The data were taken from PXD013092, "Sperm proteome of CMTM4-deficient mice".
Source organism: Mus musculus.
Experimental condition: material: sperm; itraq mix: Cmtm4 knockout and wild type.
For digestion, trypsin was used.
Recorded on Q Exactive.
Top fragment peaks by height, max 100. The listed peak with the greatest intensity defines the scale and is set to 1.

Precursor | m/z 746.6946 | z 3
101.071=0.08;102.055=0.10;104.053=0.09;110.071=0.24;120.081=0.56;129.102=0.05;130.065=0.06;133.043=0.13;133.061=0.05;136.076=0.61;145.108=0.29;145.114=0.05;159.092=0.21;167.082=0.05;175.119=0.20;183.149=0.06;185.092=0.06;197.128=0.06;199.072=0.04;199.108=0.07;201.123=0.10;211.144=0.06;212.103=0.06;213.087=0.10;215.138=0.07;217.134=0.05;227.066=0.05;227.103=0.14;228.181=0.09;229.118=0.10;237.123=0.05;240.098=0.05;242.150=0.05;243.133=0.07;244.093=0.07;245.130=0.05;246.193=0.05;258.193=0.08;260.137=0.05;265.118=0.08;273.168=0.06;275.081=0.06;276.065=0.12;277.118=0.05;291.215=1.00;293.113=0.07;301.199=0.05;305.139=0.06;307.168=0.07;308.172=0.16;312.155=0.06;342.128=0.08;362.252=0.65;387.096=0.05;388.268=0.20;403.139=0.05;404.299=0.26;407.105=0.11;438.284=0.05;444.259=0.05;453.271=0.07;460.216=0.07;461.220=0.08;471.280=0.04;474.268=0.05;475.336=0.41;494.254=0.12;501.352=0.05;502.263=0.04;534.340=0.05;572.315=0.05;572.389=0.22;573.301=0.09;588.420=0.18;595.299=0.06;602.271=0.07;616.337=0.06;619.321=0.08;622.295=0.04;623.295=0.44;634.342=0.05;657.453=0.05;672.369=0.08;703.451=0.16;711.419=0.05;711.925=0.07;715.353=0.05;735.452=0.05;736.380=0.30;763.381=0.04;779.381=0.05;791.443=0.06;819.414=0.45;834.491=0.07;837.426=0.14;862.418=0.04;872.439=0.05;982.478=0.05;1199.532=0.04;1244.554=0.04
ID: (itraq4)-YWELTYEDC(cam)MDLLAK(itraq4)
Est. probability: 99%
Molecular formula: C96[13C]6H152N20[15N]2O30S2
Monoisotopic mass: 2237.0628 Da
Share of listed intensity explained: 54%
Cleavages seen: 12 of 14
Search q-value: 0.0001
Taxon: Mus musculus
Order taken from the database: Y6-D8
Fragment matches: y1 (291.215); y2 (362.252); imm(Y) (136.076); b5-H2O (819.414); b3 (623.295); y3 (475.336); b4 (736.380); whole tag (145.108); imm(W) (159.092); y4 (588.420); y5 (703.451); b1 (308.172); b5 (837.426); imm(C(cam)) (133.043); b2 (494.254); internal-DC(cam) (276.065); internal-DC(cam)M (407.105); internal-DL (229.118); internal-DL-CO (201.123); imm(E) (102.055); imm(M) (104.053); internal-TY (265.118); y6 (834.491); internal-LT (215.138); internal-EL (243.133); internal-YE (293.113); a3 (595.299); internal-LT-H2O (197.128); b6-H2O (982.478); internal-TY-CO (237.123); b8 (1244.554)